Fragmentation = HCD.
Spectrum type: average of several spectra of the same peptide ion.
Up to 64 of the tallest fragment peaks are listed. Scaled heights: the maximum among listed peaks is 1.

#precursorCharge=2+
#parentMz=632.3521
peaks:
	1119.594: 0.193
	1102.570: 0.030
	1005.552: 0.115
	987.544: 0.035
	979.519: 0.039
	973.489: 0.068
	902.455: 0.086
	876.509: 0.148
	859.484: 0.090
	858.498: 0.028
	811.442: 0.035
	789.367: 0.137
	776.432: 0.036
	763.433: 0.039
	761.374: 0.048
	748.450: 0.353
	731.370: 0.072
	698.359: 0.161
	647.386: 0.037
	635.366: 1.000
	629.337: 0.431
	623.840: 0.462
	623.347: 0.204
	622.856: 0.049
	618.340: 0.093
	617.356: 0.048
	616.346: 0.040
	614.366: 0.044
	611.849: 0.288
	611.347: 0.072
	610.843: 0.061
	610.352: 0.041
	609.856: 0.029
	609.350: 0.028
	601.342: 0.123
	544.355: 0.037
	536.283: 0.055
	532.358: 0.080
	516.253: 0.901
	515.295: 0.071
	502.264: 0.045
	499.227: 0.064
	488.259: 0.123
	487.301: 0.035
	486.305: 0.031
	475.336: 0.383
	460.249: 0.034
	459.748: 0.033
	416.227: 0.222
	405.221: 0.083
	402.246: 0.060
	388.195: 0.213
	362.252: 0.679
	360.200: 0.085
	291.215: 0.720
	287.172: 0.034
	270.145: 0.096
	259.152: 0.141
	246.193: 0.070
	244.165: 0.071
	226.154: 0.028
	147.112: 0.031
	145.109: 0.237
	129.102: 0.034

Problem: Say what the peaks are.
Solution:
- 145.109: cleaved tag
- 259.152: b_1
- 291.215: y_1
- 360.200: a_2
- 362.252: y_2
- 388.195: b_2
- 475.336: y_3
- 488.259: a_3
- 499.227: b_3-NH3
- 516.253: b_3
- 601.342: a_4
- 617.356: y_4-H2O
- 618.340: y_4-NH3
- 623.347: precursor-H2O^2
- 623.840: precursor-NH3^2
- 629.337: b_4
- 635.366: y_4
- 748.450: y_5
- 761.374: a_5
- 789.367: b_5
- 859.484: y_6-NH3
- 876.509: y_6
- 902.455: b_6
- 973.489: b_7
- 987.544: y_7-H2O
- 1005.552: y_7

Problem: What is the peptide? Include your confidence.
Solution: (itraq4)-NEQIC(cam)LAK(itraq4)
Confidence: 99%

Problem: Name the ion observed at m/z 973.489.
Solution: m/z 973.489 is assigned as b_7, that is, the first 7 residues (NEQICLA), charge 1+.

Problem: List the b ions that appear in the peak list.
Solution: b1, b2, b3, b4, b5, b6 and b7.

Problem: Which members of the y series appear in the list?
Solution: y1, y2, y3, y4, y5, y6 and y7.